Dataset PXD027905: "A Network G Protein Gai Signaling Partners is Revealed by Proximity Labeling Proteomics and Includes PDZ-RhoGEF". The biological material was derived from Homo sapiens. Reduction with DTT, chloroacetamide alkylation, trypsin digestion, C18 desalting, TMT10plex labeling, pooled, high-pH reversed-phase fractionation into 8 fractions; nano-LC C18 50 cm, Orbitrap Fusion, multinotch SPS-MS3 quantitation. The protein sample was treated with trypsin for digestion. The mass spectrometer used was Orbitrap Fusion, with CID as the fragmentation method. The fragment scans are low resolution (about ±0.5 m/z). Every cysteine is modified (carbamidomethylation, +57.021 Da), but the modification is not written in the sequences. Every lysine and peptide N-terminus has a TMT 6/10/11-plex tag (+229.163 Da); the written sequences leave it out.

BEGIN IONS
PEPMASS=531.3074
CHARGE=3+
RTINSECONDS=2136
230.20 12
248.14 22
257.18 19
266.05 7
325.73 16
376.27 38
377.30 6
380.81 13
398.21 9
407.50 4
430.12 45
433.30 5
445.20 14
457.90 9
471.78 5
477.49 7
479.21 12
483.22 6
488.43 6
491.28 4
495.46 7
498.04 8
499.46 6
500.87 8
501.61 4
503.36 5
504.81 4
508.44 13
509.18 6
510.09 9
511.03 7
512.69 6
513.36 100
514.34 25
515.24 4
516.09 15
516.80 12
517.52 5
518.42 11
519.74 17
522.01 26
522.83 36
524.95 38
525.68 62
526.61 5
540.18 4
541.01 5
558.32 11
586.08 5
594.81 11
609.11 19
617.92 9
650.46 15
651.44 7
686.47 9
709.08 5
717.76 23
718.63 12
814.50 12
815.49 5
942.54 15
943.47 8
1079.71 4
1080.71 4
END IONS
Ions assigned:
  376.27 y1
  513.36 y2
  257.18 y2²⁺
  650.46 y3
  325.73 y3²⁺
  617.92 y8²⁺
  445.20 b2
  558.32 b3
  686.47 b4
  814.50 b5
  942.54 b6
  471.78 b6²⁺
  1079.71 b7
  609.11 b8²⁺ or y8-H2O²⁺
  525.68 p-H2O³⁺
  377.30 y1 iso1
  514.34 y2 iso1
  651.44 y3 iso1
  815.49 b5 iso1
  943.47 b6 iso1
Best candidate: QSLQQQHHK
Confidence: 0.99
Calculated monoisotopic mass: 1590.8996 Da
Precursor error: +0.5 ppm
Share of listed intensity explained: 45%
Backbone bonds with an ion: 8 of 8
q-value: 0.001
Protein: WD repeat-containing protein 46 (WDR46, O15213)
Residues: 583-591
Taxon: Homo sapiens